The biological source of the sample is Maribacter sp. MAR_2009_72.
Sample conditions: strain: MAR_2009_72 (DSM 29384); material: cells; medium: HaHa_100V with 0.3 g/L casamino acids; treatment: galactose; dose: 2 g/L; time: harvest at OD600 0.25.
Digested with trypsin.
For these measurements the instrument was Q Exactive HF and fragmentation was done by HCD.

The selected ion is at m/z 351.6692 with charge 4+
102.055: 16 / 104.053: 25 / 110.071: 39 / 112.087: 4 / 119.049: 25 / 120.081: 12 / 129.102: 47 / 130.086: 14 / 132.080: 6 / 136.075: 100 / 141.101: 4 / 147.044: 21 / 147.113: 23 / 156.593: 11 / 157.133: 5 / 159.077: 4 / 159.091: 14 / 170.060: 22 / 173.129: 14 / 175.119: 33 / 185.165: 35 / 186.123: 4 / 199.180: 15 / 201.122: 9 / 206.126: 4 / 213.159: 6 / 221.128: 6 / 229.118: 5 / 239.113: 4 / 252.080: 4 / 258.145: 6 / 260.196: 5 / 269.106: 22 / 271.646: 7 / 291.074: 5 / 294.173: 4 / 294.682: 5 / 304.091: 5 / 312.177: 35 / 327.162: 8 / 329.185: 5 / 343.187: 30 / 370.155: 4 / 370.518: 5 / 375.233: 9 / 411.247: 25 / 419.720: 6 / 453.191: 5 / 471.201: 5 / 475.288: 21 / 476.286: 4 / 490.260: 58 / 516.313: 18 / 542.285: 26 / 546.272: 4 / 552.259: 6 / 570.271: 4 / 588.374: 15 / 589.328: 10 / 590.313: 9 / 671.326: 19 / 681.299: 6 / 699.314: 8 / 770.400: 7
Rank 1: YMHTTVEMVHR, probability 99%
PTMs: none
Elemental formula: C60H94N18O17S2
Calculated monoisotopic mass: 1402.6486 Da
Intensity explained: 40%
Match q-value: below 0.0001
Observed mass: 1402.648 Da
Order taken from the database: Y1-M2, H3-T5
Peak assignments:
175.12 → y1
312.18 → y2
156.59 → y2²⁺
411.25 → y3
206.13 → y3²⁺
542.29 → y4
271.65 → y4²⁺
671.33 → y5
770.40 → y6
370.52 → y9³⁺
327.16 → y5-H2O²⁺
546.27 → y9-H2O²⁺
370.16 → int(MHT)
471.20 → int(MHTT)
102.06 → immonium E
104.05 → immonium M
110.07 → immonium H
112.09 → immonium R-NH3
136.08 → immonium Y